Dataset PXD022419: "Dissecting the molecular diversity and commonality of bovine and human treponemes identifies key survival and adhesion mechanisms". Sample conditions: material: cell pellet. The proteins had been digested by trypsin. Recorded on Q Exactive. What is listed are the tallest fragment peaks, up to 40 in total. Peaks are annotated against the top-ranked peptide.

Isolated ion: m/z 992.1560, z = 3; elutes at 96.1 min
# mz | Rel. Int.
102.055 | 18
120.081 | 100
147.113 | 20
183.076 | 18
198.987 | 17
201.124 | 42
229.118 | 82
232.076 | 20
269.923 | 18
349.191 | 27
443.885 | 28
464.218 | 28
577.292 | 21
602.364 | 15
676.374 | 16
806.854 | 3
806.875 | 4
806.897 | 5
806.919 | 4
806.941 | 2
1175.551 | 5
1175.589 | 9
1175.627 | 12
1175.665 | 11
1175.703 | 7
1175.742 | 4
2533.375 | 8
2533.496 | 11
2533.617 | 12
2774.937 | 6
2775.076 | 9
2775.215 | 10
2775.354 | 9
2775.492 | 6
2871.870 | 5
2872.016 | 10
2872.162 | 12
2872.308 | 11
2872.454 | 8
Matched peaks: 102.055 [immonium E], 120.081 [immonium F], 147.113 [y1], 201.124 [a2], 229.118 [b2], 232.076 [internal C[Carbamidomethyl]A], 349.191 [y3], 464.218 [y4], 577.292 [y5], 676.374 [y6], 1175.627 [y11]
Peptide: VESATEYALC[Carbamidomethyl]AVEAGTFTGEIVVLDMAK, 90%
Formula: C130H208N30O45S2 | Share of listed intensity explained: 59% | Backbone bonds with an ion: 7 of 27 | Order taken from the database: V1-E2, S3-F17, T18-V22, M26-A27